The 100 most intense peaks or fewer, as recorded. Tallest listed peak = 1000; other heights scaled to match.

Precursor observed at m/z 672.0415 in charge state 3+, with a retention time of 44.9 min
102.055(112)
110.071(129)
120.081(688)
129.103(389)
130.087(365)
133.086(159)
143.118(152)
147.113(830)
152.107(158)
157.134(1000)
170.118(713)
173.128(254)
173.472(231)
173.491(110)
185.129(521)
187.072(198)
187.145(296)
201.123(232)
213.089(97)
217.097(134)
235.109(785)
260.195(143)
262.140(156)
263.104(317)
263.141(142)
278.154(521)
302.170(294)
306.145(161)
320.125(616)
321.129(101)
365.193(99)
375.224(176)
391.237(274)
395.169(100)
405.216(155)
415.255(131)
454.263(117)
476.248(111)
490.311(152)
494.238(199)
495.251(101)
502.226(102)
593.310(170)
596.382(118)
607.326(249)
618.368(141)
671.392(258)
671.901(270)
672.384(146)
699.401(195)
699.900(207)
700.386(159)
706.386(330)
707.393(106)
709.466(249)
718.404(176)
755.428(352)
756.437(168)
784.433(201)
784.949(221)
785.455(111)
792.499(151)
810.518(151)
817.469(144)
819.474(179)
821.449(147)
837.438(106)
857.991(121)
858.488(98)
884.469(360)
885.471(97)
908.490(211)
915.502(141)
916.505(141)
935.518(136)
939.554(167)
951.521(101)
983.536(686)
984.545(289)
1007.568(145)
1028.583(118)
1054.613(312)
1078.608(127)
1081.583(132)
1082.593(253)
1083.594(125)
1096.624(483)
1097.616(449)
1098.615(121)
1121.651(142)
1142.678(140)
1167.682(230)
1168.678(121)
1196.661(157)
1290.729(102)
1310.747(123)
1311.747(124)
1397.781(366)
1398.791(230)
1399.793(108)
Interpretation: IADFGLSK(+86.04)IVEHQVLMK
ID confidence: probable
Mods: hydroxyisobutyrylation on K8; Calculated mass: 2013.0969 Da; Error: +2.9 ppm; Share of listed intensity explained: 47%; Bonds covered: 13 of 16; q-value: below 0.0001; Source protein: Calcium/calmodulin-dependent protein kinase type IV (Camk4, P08414); Organism: Mus musculus; Measured neutral mass: 2013.103 Da; Residues whose order the peaks leave open: I1-A2, F4-L6
Fragment annotation: 102.055 immonium E | 110.071 immonium H | 120.081 immonium F | 129.103 y1-H2O | 130.087 y1-NH3 | 147.113 y1 | 157.134 a2 | 185.129 b2 | 278.154 y2 | 320.125 int(DFG) | 321.129 int(DFG)+i | 365.193 int(HQV) | 391.237 y3 | 395.169 int(EHQ) | 405.216 int(FGLS) | 415.255 int(LSK(+86.04)) | 490.311 y4 | 494.238 int(VEHQ) | 618.368 y5 | 699.401 y11^2 | 699.900 y11^2+i | 755.428 y6 | 756.437 y6+i | 857.991 y14^2 | 858.488 y14^2+i | 884.469 y7 | 885.471 y7+i | 915.502 y15^2 | 983.536 y8 | 984.545 y8+i | 1078.608 y9-H2O | 1096.624 y9 | 1310.747 y10 | 1311.747 y10+i | 1397.781 y11 | 1398.791 y11+i | 1399.793 y11+2i

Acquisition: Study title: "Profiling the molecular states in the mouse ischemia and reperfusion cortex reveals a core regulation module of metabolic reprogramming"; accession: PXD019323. Sampled organism(s): Mus musculus. Proteolysis: trypsin. The instrument was Q Exactive Plus, and the fragmentation method was HCD.